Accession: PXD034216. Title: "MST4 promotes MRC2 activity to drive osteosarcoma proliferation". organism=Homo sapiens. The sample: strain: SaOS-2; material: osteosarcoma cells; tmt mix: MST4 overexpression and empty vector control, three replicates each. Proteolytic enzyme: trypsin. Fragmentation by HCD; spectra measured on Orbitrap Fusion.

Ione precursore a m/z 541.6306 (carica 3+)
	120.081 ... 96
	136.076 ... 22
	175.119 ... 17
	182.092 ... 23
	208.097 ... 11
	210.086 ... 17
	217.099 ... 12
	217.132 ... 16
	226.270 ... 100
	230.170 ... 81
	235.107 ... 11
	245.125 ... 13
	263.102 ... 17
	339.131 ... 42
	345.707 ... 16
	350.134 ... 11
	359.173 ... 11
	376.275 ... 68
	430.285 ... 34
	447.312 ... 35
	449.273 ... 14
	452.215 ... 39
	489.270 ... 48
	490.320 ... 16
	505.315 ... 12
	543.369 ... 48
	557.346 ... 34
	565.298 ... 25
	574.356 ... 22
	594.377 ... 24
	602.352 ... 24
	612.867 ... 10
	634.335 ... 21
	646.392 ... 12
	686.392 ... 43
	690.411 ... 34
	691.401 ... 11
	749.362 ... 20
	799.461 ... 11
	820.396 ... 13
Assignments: {"tag ion": 230.170, "b(3)": 543.369, "b(2)": 430.285, "b(4)": 690.411, "y(5)": 634.335, "y(6)": 749.362, "y(1)": 175.119, "y(2)-NH3": 245.125, "y(7)": 820.396}
Call: [+229.1629]-TVLM[+15.9949]LADQMISR
Match confidence: firm, 99%
Competing matches: none found
Modifications: a TMT 6/10/11-plex tag on the N-terminus and oxidation on M4
Calculated mass: 1621.8734 Da
Error: -2.1 ppm
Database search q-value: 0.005
Observed mass: 1621.870 Da
Residues whose order the peaks leave open: T1-V2, Q8-S11